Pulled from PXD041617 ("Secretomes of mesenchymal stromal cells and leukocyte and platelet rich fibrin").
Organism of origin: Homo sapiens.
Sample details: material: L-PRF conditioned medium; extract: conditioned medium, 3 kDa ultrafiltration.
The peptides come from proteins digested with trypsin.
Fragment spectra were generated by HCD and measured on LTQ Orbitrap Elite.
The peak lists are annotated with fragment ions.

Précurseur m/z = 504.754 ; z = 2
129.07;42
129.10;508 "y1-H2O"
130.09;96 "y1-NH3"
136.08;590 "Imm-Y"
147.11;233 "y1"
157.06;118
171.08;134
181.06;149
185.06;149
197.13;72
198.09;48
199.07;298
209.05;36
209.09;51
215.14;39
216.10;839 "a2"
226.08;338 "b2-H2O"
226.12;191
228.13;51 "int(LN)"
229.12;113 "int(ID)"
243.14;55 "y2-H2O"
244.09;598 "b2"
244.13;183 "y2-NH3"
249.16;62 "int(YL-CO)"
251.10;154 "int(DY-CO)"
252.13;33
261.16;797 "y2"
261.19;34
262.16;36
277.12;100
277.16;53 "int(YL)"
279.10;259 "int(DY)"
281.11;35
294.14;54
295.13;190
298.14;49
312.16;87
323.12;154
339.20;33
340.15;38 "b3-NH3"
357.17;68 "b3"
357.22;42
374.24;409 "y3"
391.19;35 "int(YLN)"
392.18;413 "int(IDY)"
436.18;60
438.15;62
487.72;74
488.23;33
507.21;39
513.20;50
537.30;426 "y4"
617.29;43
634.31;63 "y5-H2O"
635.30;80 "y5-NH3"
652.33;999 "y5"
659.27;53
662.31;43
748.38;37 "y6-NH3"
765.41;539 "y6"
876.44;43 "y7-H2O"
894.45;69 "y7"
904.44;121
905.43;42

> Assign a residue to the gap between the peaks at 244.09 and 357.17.
The interval measures 113.08 and matches leucine or isoleucine (L/I), residue mass 113.08.

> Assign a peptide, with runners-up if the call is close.
NEIDYLNK
Confidence: 99%

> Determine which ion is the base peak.
That peak, m/z 652.33, is y5: the last 5 residues (DYLNK), charge 1+.